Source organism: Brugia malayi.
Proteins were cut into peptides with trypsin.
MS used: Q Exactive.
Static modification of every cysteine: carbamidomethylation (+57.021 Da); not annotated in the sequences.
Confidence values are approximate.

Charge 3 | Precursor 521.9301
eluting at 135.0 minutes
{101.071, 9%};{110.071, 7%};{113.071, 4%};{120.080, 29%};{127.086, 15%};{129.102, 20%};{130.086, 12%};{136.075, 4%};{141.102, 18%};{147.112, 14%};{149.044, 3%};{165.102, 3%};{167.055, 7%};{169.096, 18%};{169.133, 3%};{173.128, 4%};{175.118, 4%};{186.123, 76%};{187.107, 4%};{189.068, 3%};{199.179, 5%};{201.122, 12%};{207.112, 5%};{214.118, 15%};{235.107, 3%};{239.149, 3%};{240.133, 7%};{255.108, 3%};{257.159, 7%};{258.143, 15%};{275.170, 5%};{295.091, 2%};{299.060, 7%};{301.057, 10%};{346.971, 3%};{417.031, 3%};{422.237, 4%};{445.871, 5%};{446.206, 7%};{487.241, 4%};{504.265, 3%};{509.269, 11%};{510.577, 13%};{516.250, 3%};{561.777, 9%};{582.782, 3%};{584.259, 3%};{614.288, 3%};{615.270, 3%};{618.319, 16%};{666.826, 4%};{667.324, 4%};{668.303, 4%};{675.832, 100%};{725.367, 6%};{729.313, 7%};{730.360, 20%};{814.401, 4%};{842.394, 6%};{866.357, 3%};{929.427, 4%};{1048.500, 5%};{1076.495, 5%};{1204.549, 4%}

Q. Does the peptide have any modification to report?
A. Nope.

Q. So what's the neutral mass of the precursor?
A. The expression (m/z − 1.00728) × 3 evaluates to 1562.768 Da.

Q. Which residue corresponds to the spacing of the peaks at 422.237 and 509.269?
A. The two peaks differ by 87.032; this matches serine (S), residue mass 87.032.

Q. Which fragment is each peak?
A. 101.071 (imm Q) | 120.080 (imm F) | 129.102 (y1-H2O) | 130.086 (y1-NH3) | 147.112 (y1) | 173.128 (int(IS-CO)) | 186.123 (a2) | 201.122 (int(IS)) | 207.112 (int(SF-CO)) | 214.118 (b2) | 235.107 (int(SF)) | 257.159 (y2-H2O) | 258.143 (y2-NH3) | 275.170 (y2) | 422.237 (y3) | 504.265 (y8(2+)) | 509.269 (y4) | 516.250 (precursor-NH3(3+)) | 561.777 (y9(2+)) | 618.319 (y10(2+)) | 666.826 (y11-H2O(2+)) | 667.324 (y11-NH3(2+)) | 675.832 (y11(2+)) | 725.367 (y12(2+))

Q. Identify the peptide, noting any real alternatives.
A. NVDIDRDNISFQK (99%)

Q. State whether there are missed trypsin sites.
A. 1 found, after R6.